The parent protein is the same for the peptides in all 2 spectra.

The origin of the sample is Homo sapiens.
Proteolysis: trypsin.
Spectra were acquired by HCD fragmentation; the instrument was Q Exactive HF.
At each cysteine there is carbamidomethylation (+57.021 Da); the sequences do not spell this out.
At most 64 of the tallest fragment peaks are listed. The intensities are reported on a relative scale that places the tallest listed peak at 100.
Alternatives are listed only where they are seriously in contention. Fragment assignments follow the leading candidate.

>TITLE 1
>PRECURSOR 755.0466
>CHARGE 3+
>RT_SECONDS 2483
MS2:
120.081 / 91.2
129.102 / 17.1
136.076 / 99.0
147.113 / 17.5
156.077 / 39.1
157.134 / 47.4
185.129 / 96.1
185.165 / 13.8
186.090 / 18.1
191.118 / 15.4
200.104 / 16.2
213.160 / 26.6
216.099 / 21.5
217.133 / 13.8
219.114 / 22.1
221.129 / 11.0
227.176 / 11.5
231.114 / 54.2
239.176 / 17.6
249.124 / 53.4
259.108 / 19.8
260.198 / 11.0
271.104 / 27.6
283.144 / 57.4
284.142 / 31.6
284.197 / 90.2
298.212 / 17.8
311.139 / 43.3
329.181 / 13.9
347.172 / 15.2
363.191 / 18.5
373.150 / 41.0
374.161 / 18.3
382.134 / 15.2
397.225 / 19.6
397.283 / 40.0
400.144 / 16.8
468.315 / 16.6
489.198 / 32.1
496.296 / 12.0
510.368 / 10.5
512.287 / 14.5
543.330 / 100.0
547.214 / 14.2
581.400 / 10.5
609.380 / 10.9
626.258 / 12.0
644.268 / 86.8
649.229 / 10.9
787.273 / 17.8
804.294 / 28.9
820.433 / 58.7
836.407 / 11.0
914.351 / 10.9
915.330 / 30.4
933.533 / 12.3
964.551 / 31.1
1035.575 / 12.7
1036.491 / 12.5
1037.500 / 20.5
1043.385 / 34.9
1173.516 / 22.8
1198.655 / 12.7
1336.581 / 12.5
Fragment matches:
mz,ion
156.08,y1
271.10,y2
400.14,y3
547.21,y4
644.27,y5
804.29,y6
1173.52,y9
1336.58,y10
185.13,b2
284.20,b3
397.28,b4
510.37,b5
581.40,b6
382.13,y3-H2O
626.26,y5-H2O
914.35,y7-H2O
915.33,y7-NH3
1043.39,y8-NH3
157.13,a2
185.17,int(LV-CO)
191.12,int(AF-CO)
200.10,int(AQ)
213.16,int(LV)
219.11,int(AF)
227.18,int(LI)
298.21,int(LIA)
347.17,int(FAQ)
489.20,int(PFED)
120.08,imm F
136.08,imm Y
Best hit: ALVLIAFAQYLQQCPFEDH 0.99

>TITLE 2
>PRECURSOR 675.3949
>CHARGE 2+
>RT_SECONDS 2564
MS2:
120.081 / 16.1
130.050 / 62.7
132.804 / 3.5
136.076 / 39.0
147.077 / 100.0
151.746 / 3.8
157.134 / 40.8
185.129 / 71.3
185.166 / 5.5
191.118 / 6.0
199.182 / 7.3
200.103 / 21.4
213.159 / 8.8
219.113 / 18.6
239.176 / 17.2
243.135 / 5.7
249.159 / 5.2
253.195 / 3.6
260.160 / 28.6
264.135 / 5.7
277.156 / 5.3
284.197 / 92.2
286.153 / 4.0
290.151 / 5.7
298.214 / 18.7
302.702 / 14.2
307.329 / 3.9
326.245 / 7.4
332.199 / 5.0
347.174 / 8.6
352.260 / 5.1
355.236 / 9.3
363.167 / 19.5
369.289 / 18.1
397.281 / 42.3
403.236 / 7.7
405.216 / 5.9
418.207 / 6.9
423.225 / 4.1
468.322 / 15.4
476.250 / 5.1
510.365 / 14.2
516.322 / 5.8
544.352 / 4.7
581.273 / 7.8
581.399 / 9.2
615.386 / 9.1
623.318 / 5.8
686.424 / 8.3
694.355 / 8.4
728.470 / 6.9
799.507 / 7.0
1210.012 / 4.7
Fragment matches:
mz,ion
147.08,y1
260.16,y2
423.23,y3
185.13,b2
284.20,b3
397.28,b4
510.37,b5
581.40,b6
728.47,b7
799.51,b8
130.05,y1-NH3
243.14,y2-NH3
405.22,y3-H2O
157.13,a2
369.29,a4
185.17,int(LV-CO)
191.12,int(AF-CO)
200.10,int(AQ)
213.16,int(LV)
219.11,int(AF)
249.16,int(YL-CO)
277.16,int(YL)
290.15,int(AFA)
298.21,int(LIA)
326.25,int(LVL)
332.20,int(IAF)
347.17,int(FAQ)
363.17,int(AQY)
403.24,int(IAFA)
418.21,int(AFAQ)
476.25,int(AQYL)
120.08,imm F
136.08,imm Y
Best hit: ALVLIAFAQYLQ 0.99

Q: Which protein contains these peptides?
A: Albumin (ALB, P02768).

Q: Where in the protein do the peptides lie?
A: ALVLIAFAQYLQ (45-56), ALVLIAFAQYLQQCPFEDH (45-63).

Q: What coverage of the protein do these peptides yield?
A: 19 of 609 residues covered (3%).